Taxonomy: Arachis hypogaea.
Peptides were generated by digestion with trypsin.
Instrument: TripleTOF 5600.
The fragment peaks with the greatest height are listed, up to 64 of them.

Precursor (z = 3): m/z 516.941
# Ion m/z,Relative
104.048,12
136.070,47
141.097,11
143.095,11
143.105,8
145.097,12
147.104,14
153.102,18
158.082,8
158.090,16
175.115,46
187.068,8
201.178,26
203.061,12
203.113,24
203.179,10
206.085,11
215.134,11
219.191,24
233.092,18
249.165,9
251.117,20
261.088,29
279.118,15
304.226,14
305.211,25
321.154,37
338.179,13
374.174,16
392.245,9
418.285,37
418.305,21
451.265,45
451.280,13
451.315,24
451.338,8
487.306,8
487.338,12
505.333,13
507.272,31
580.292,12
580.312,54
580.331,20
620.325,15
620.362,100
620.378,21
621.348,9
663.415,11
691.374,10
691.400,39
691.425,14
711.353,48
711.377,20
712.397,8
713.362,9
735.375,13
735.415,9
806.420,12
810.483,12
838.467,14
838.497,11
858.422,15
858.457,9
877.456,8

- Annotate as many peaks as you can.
  * 338.179 = y(2)
* 451.265 = y(3)
* 580.312 = y(4)
* 711.353 = y(5)
* 858.422 = y(6)
* 418.305 = b(1)
* 505.333 = b(2)
* 620.362 = b(3)
* 691.400 = b(4)
* 838.467 = b(5)
* 158.090 = y(1)-NH3
* 321.154 = y(2)-NH3
* 374.174 = internal MEL

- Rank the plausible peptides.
  [iTRAQ8plex]-LSDAFMELYR
Confidence in the match: very high